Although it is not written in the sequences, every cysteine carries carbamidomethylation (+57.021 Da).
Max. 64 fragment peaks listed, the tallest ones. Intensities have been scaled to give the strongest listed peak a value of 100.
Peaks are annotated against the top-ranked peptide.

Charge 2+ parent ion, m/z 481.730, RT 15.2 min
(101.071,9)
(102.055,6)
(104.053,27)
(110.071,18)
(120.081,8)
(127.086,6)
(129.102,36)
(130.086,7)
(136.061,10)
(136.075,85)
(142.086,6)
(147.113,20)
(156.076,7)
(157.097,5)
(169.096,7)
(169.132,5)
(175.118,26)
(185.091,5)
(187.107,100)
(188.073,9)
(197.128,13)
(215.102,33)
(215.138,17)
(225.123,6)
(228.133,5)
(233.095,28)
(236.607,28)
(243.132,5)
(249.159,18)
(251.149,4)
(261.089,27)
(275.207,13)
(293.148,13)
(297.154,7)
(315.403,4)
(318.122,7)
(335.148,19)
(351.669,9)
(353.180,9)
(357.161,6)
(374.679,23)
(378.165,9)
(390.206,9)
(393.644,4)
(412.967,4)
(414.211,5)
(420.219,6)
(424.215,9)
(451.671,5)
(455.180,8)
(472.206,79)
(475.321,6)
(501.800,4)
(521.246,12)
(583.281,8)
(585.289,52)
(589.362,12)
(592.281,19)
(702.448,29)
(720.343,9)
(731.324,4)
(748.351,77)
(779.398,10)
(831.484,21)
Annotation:
y1 +R 175.118
y2 +C 335.148
y3 +H 472.206
y4 +L 585.289
y4^2 293.148
y5 +Y 748.351
y5^2 374.679
y6^2 +V 424.215
b2 +DV 215.102
b3 +Y 378.165
y2-NH3 318.122
y3-NH3 455.180
y5-NH3 731.324
a2 187.107
int. LH 251.149
int. YLH 414.211
imm H 110.071
imm Y 136.075
Suggested sequence: DVYLHCR
Match probability: 0.99
Other possibilities: none
PTMs: only the fixed ones | Share of listed intensity explained: 52% | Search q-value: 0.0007 | Protein match: ZP domain-containing protein-like (LOC116286477, A0A6P8H8V9) | Residues whose order the peaks leave open: none

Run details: Origin (species): Actinia fragacea. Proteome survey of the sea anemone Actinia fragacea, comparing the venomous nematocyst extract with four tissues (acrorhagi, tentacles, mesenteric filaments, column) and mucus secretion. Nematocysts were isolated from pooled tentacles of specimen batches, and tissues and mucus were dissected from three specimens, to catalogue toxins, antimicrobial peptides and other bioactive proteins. Proteolytic enzyme: trypsin. The mass spectrometer used for acquisition was Q Exactive HF.